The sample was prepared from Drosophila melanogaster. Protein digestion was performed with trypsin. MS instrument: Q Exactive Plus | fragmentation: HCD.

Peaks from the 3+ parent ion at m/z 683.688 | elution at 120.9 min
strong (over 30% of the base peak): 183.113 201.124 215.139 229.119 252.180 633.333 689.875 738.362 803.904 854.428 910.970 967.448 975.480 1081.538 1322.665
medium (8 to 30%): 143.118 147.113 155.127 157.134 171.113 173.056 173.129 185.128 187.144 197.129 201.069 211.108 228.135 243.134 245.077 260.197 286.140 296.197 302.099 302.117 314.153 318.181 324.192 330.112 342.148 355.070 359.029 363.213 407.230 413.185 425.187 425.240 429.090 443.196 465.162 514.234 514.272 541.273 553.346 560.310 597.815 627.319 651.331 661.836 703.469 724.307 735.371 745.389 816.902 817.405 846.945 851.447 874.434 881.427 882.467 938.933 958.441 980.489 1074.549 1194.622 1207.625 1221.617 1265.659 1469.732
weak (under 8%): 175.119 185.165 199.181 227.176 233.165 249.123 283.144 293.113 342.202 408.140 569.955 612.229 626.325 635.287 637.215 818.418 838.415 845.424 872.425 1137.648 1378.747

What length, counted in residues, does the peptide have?
The peptide has 18 residues.

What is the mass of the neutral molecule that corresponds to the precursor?
Evaluating 3 × (m/z − 1.00728) gives 2048.042 Da.

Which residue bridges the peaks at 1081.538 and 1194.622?
The distance between the peaks is 113.084, which fits the residue mass of leucine or isoleucine (L/I), 113.084.

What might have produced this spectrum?
EVITC[Nethylmaleimide]LAITELSHGSNTK[Label:13C(6)15N(2)] (prob. 0.99)

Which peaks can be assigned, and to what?
155.127 = y1 | 157.134 = LA-CO internal | 185.128 = LA internal | 187.144 = IT-CO internal | 197.129 = IT-H2O internal | 201.124 = a2 | 211.108 = b2-H2O | 215.139 = IT internal | 229.119 = b2 | 243.134 = EL internal | 249.123 = y5-NH3(2+) | 302.117 = TC[Nethylmaleimide]-CO internal | 314.153 = C[Nethylmaleimide]L-CO internal | 324.192 = b3-H2O | 330.112 = TC[Nethylmaleimide] internal | 342.148 = C[Nethylmaleimide]L internal | 342.202 = b3 | 413.185 = C[Nethylmaleimide]LA internal | 425.187 = ITC[Nethylmaleimide]-H2O internal | 425.240 = b4-H2O | 443.196 = ITC[Nethylmaleimide] internal | 514.234 = TC[Nethylmaleimide]LA internal | 514.272 = y5 | 541.273 = y10(2+) | 569.955 = y15(3+) | 597.815 = y11(2+) | 633.333 = y12(2+) | 651.331 = y6 | 689.875 = y13(2+) | 738.362 = y7 | 803.904 = y14(2+) | 845.424 = y15-H2O(2+) | 851.447 = y8 | 854.428 = y15(2+) | 910.970 = y16(2+) | 980.489 = y9 | 1081.538 = y10 | 1194.622 = y11 | 1265.659 = y12 | 1378.747 = y13